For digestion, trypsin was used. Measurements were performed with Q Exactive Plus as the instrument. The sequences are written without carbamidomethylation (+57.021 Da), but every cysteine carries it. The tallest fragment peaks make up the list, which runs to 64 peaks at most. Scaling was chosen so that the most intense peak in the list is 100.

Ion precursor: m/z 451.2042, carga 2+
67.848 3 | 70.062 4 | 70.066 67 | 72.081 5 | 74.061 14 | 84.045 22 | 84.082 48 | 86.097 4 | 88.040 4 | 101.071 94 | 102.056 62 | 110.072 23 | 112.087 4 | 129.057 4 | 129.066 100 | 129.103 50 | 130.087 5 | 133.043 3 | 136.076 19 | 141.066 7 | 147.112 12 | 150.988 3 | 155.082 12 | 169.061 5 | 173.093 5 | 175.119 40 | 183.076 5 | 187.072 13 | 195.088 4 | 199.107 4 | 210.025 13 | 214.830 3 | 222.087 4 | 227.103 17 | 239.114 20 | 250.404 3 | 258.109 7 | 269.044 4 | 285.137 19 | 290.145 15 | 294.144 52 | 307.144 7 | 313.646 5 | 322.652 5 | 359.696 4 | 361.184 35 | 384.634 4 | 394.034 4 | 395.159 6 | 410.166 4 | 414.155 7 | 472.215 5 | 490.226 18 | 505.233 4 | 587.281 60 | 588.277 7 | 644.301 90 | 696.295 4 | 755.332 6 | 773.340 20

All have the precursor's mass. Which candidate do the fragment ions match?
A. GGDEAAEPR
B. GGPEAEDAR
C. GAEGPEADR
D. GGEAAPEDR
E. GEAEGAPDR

Answer: C (GAEGPEADR).

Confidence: confident
Ion assignments: 175.119 (y1), 290.145 (y2), 361.184 (y3), 490.226 (y4), 587.281 (y5), 294.144 (y5 2+), 644.301 (y6), 322.652 (y6 2+), 773.340 (y7), 129.066 (b2), 258.109 (b3), 472.215 (y4-H2O), 285.137 (y5-H2O 2+), 313.646 (y6-H2O 2+), 755.332 (y7-H2O), 101.071 (a2), 155.082 (GP internal), 169.061 (EG-H2O internal), 187.072 (EG internal), 199.107 (PE-CO internal), 227.103 (PE internal), 70.066 (immonium P), 84.045 (immonium E-H2O), 88.040 (immonium D), 102.056 (immonium E), 112.087 (immonium R-NH3)